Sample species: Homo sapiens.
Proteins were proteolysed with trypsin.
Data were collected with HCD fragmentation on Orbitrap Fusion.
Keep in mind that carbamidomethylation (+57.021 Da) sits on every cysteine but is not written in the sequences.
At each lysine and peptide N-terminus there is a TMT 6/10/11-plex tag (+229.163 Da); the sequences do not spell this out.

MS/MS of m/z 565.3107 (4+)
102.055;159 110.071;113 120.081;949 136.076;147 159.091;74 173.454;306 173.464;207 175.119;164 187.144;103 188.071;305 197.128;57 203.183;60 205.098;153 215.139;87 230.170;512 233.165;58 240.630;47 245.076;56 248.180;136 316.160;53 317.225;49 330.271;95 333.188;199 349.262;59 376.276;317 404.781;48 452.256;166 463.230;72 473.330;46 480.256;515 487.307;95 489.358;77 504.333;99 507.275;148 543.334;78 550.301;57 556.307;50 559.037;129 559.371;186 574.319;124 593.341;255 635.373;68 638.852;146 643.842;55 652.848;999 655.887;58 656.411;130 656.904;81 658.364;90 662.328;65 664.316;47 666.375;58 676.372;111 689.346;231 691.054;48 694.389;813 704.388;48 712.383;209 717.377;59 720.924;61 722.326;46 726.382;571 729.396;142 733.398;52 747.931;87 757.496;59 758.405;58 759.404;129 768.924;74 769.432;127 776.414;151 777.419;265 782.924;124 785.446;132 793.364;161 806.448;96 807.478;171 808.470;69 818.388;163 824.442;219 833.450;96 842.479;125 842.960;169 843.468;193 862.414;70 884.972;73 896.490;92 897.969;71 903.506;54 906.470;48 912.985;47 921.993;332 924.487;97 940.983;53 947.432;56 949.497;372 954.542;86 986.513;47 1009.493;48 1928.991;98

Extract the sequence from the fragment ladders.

The precursor's neutral mass is 2257.214 Da, given m/z 565.3107 and charge 4+.

y series, C-terminal end first, starting from the mass of water plus a proton (19.018):
y1 175.119: +156.101 = R
y3 333.188: +158.069 = possibly A + S, or G + T (order not shown)
y4 480.256: +147.068 = F
y5 593.341: +113.085 = L/I
y6 694.389: +101.048 = T
y7 807.478: +113.089 = L/I
y8 954.542: +147.064 = F
From the final y ion to the full peptide (MH+): 1303.68 = an unread stretch

Stepping through the b ions from the N-terminus, beginning from a proton (1.007):
b? 574.319: +573.312 = an unread stretch
b? 689.346: +115.027 = D
b? 818.388: +129.042 = E
b? 947.432: +129.044 = E

Across the two ladders, b 947.432 to the complement of y 954.542: 357.25 = K(+229.16)

So far the sequence reads [573.312 Da]DEEKFLTLF[158.069 Da]R, with masses in place of the unread parts. Leu and Ile weigh the same, so both are written L.

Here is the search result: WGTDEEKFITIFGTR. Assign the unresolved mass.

Gap 573.312 -> [TMT6plex]-WGT (573.311)
Gap 158.069 -> GT (158.069)
The peptide's calculated mass is 2257.215 Da.

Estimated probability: 0.99
Peak identities: 102.055 = immonium E, 120.081 = immonium F, 159.091 = immonium W, 175.119 = y1, 187.144 = int IT-CO, 197.128 = int IT-H2O, 205.098 = int FG, 215.139 = int IT, 230.170 = whole tag, 240.630 = y4(2+), 245.076 = int DE, 316.160 = y3-NH3, 333.188 = y3, 463.230 = y4-NH3, 480.256 = y4, 487.307 = int EK, 556.307 = b3-H2O, 574.319 = b3, 593.341 = y5, 643.842 = b7-H2O(2+), 652.848 = b7(2+), 676.372 = y6-H2O, 689.346 = b4, 694.389 = y6, 717.377 = b8-H2O(2+), 720.924 = y10(2+), 726.382 = b8(2+), 782.924 = b9(2+), 785.446 = y11(2+), 807.478 = y7, 818.388 = b5, 824.442 = b10-H2O(2+), 833.450 = b10(2+), 842.960 = y12(2+), 843.468 = y12(2+) isotope, 884.972 = y13-NH3(2+), 912.985 = y14-H2O(2+), 921.993 = y14(2+), 947.432 = b6, 954.542 = y8